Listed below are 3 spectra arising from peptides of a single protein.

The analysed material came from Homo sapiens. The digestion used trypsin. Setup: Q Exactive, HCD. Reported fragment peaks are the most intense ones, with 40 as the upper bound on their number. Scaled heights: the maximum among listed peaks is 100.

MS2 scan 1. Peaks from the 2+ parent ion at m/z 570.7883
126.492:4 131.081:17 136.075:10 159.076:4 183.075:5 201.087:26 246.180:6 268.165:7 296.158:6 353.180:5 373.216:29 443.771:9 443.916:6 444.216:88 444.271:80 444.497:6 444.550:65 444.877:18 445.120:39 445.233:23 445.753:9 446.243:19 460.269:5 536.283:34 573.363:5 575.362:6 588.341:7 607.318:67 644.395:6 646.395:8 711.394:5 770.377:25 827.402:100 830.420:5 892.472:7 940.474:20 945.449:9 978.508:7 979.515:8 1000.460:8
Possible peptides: {"EAIGYAYPTR": "99%"}
Fragment annotation: y7 at 827.402; y5 at 607.318; y4 at 536.283; y3 at 373.216; b2 at 201.087; y6 at 770.377; y8 at 940.474; imm Y at 136.075; b3-H2O at 296.158; b2-H2O at 183.075; b4-H2O at 353.180

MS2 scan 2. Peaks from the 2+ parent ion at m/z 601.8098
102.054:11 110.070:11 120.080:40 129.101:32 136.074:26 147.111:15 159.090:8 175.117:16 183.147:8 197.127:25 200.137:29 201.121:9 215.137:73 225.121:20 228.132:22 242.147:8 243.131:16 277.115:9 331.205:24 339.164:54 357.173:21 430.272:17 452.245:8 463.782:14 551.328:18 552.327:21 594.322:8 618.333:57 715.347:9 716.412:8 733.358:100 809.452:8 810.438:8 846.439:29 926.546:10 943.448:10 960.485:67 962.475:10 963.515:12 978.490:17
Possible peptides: {"EINLDGMVGVR": "99%"}
Fragment annotation: y7 at 733.358; a2 at 215.137; y9 at 960.485; y6 at 618.333; b3-H2O at 339.164; IN-CO internal at 200.137; y8 at 846.439; y3 at 331.205; IN internal at 228.132; b3 at 357.173; b2-H2O at 225.121; y4 at 430.272; b2 at 243.131; y1 at 175.117; a1 at 102.054; y9-NH3 at 943.448; y7-H2O at 715.347; b4-H2O at 452.245

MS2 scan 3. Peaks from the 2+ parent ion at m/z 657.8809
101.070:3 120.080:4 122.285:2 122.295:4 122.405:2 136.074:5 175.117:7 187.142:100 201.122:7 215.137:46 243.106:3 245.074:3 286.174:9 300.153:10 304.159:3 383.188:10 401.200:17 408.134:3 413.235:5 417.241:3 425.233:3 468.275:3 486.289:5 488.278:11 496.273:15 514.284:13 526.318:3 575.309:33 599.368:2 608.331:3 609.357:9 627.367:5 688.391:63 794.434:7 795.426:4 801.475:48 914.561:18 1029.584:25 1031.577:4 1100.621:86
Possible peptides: {"TIADLILSALER": "99%"}
Fragment annotation: a2 at 187.142; y10 at 1100.621; y6 at 688.391; y7 at 801.475; b2 at 215.137; y5 at 575.309; y9 at 1029.584; y8 at 914.561; b4 at 401.200; b5-H2O at 496.273; b5 at 514.284; y4 at 488.278; b4-H2O at 383.188; IAD internal at 300.153; b3 at 286.174; b6-H2O at 609.357; LS internal at 201.122; y1 at 175.117; a5 at 486.289; b6 at 627.367; IADL internal at 413.235; y2 at 304.159; y3 at 417.241; a6 at 599.368

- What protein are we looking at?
  UPF0764 protein C16orf89 (C16orf89, Q6UX73).

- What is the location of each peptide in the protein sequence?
  TIADLILSALER (34-45), EINLDGMVGVR (56-66), EAIGYAYPTR (239-248).

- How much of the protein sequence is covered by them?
  In residues: 33 of 402, or 8%.